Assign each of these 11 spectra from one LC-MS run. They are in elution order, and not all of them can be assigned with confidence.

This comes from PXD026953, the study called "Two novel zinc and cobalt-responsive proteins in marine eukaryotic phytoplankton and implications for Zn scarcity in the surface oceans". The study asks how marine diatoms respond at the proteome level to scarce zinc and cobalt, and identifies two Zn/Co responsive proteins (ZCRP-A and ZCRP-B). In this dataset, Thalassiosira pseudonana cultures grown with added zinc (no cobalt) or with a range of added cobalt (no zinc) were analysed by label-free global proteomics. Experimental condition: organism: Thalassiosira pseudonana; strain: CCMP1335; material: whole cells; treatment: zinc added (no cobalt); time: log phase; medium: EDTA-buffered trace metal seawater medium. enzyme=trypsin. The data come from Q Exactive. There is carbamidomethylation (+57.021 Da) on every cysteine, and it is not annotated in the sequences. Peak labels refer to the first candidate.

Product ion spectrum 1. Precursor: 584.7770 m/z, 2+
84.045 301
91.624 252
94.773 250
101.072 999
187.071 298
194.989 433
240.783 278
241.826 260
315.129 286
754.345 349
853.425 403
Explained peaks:
754.345: y6
853.425: y7 +V
187.071: b2 +GE
315.129: b3 +Q
84.045: E-H2O immonium
101.072: Q immonium
Peptide call: GEQVTNSYNR picked at isotope +1
Certainty: fairly high, 85%
Close rivals: another sequence or form - very low, 15%
Modifications: none | Chemical formula: C47H74N16O19 | Matched intensity: 64% | Cleavages seen: 3 of 9 | Protein match: SET domain-containing protein (THAPSDRAFT_21203, B8BTW6)

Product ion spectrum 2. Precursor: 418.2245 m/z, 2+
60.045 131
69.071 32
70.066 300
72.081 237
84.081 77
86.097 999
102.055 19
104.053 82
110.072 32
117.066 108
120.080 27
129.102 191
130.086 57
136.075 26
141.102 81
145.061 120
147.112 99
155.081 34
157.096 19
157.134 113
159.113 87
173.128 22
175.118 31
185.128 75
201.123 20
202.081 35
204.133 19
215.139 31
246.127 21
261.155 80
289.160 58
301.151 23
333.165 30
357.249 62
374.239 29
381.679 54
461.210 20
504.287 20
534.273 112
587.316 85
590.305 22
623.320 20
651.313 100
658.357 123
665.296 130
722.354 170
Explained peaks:
147.112: y1 +K
204.133: y2 +G
261.155: y3 +G
374.239: y4 +L
201.123: b2 +VT
461.210: b4 +ME
129.102: y1-H2O
130.086: y1-NH3
173.128: a2
72.081: V immonium
84.081: K-NH3 immonium
86.097: L/I immonium
102.055: E immonium
104.053: M immonium
Peptide call: VTMELGGK picked at isotope +1
Certainty: very low, 30%
Close rivals: SLMELGGK picked at isotope +1 - very low, 30%; RM[Oxidation]SAIGGK - very low, 10%; another sequence or form - very low, 30%
More than one sequence is compatible with the scan.

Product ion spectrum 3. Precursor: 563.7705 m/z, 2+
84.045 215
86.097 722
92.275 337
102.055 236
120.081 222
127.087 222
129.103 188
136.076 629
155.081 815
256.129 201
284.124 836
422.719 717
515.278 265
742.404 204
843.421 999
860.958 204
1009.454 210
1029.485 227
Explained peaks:
843.421: y7
1029.485: y9 +GE
155.081: b2 +PG
284.124: b3 +E
127.087: a2
256.129: a3
84.045: E-H2O immonium
86.097: L/I immonium
102.055: E immonium
Peptide call: PGEPEALEER
Certainty: medium, 65%
Close rivals: another sequence or form - very low, 35%

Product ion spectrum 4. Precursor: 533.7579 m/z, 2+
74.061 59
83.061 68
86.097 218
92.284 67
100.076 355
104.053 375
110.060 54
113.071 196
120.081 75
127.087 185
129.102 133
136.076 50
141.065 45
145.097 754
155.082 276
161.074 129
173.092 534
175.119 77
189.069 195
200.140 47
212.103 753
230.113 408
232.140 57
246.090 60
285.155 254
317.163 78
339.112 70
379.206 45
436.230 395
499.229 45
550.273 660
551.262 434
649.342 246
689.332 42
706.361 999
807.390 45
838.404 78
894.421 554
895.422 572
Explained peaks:
175.119: y1 +R
232.140: y2 +G
379.206: y3 +F
436.230: y4 +G
550.273: y5 +N
649.342: y6 +V
706.361: y7 +G
894.421: y9 +GM
173.092: b2 +AT
230.113: b3 +G
689.332: y7-NH3
155.082: b2-H2O
212.103: b3-H2O
499.229: b6-H2O
145.097: a2
161.074: int(GM-CO)
189.069: int(GM)
246.090: int(GMG)
74.061: T immonium
104.053: M immonium
120.081: F immonium
895.422: y9 isotope
Peptide call: ATGMGVNGFGR
Certainty: high, 99%
Close rivals: none
Modifications: none | Chemical formula: C44H71N15O14S | Precursor mass error: -1.2 ppm | Matched intensity: 75% | Cleavages seen: 9 of 10

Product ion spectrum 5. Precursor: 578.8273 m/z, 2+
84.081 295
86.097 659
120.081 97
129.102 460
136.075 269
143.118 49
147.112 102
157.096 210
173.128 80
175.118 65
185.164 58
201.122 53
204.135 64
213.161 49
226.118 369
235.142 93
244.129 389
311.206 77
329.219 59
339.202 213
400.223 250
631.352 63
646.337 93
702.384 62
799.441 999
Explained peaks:
175.118: y1 +R
631.352: y7
702.384: y8 +A
799.441: y9 +P
400.223: y9(2+)
157.096: b2 +GV
244.129: b3 +S
226.118: b3-H2O
339.202: b4-H2O
129.102: a2
173.128: int(SL-CO)
201.122: int(SL)
86.097: L/I immonium
Peptide call: GVSLPAGSIGAAR picked at isotope +1
Certainty: high, 99%
Close rivals: none
Modifications: none | Chemical formula: C49H86N16O16 | Matched intensity: 75% | Cleavages seen: 6 of 12

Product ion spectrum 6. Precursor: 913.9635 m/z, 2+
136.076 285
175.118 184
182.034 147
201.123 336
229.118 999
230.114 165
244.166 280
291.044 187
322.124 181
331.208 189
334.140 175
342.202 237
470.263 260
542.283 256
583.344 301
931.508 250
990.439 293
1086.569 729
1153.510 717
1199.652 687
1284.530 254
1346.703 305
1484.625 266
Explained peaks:
244.166: y2 +PK
470.263: y4 +PE
583.344: y5 +L
1086.569: y10
1199.652: y11 +L
1346.703: y12 +F
334.140: b3-H2O
136.076: Y immonium
Peptide call: YSTQFLTSVTDLPEPK picked at isotope +1
Certainty: fairly high, 90%
Close rivals: none
Modifications: none | Chemical formula: C83H128N18O28 | Matched intensity: 39% | Cleavages seen: 6 of 15 | Protein match: Gfo/Idh/MocA-like oxidoreductase N-terminal domain-containing protein (THAPSDRAFT_24060, B8C8L8)

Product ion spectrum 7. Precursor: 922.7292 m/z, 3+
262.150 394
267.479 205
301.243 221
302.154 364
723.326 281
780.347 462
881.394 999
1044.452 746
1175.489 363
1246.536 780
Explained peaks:
262.150: y2 +SR
723.326: y7
780.347: y8 +G
881.394: y9 +T
1044.452: y10 +Y
1175.489: y11 +M
1246.536: y12 +A
302.154: b3 +GMI
Peptide call: GMIVDPDM[Oxidation]NMGQDVAMYTGSTTGDSR picked at isotope +1
Certainty: low, 40%
Close rivals: GMIVDPDMNM[Oxidation]GQDVAMYTGSTTGDSR picked at isotope +1 - low, 40%; another sequence or form - very low, 20%
The fragments leave the site open.

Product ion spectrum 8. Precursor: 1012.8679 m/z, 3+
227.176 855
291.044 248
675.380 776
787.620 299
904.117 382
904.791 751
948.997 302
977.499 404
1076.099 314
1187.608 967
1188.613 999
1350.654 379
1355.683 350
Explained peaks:
675.380: y6
948.997: y17(2+)
977.499: y18(2+) +G
1355.683: y26(2+)
904.117: y26(3+)
227.176: b2 +IL
Peptide call: ILVPADSETGVGPGANELYNHLLPFGNIK picked at isotope +1
Certainty: low, 60%
Close rivals: another sequence or form - low, 40%

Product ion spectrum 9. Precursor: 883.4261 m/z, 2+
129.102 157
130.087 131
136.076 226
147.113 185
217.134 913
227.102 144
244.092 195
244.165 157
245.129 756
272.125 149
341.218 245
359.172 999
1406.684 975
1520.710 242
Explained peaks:
147.113: y1 +K
1406.684: y12
1520.710: y13 +N
245.129: b2 +IM
359.172: b3 +N
129.102: y1-H2O
130.087: y1-NH3
217.134: a2
Peptide call: IMNQALEDM[Oxidation]QTDLVK picked at isotope +1
Certainty: low, 50%
Close rivals: PFNPEQAWFQEMLK picked at isotope +1 - very low, 15%; another sequence or form - very low, 35%
More than one sequence is compatible with the scan.

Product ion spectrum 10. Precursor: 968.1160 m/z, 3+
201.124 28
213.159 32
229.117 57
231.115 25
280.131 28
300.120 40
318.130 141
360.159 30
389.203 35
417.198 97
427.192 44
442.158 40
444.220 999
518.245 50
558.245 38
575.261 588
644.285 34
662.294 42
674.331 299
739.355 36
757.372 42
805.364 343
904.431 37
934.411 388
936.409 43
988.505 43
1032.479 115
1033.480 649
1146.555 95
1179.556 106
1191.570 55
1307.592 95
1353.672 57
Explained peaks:
444.220: y4
674.331: y6 +VM
318.130: b3 +TTD
417.198: b4 +V
518.245: b5 +T
575.261: b6 +G
662.294: b7 +S
904.431: b9 +IE
1032.479: b10 +Q
1179.556: b11 +F
427.192: y4-NH3
300.120: b3-H2O
644.285: b7-H2O
757.372: b8-H2O
389.203: a4
201.124: int(VT)
213.159: int(IV)
229.117: int(VE)
231.115: int(VM)
1033.480: b10 isotope
Peptide call: TTDVTGSIEQFTADDGTIVEM[Oxidation]VMPGDR picked at isotope +1
Certainty: fairly high, 90%
Close rivals: none
Modifications: oxidation on M21 | Chemical formula: C120H193N31O48S2 | Matched intensity: 73% | Cleavages seen: 10 of 26 | Protein match: Elongation factor Tu, chloroplastic (tufA, A0T100)

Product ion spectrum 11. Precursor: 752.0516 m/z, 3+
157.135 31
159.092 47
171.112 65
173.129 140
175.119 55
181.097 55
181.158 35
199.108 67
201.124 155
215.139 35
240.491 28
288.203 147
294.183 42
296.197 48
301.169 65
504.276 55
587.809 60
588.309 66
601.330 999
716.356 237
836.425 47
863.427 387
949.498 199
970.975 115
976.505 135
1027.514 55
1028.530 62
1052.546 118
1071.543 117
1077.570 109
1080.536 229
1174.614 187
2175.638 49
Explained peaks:
175.119: y1 +R
288.203: y2 +L
504.276: y4 +SE
601.330: y5 +P
301.169: y5(2+)
716.356: y6 +D
863.427: y7 +F
976.505: y8 +I
1174.614: y10 +PT
587.809: y10(2+)
970.975: y17(2+)
1027.514: y18(2+) +L
201.124: b2 +LS
949.498: b9
1080.536: b10 +M
296.197: b3-H2O
173.129: a2
1052.546: a10
171.112: int(PT-CO)
181.097: int(PT-H2O)
199.108: int(PT)
215.139: int(TI)
588.309: y10(2+) isotope
Peptide call: LSLDGNTILMPTIFDPSELR, carrying a sodium ion in place of a proton (+21.982 Da) at an undetermined site
Certainty: fairly high, 90%
Close rivals: none
Protein match: Acetyl-coa carboxylase (ACC, B5YMF5)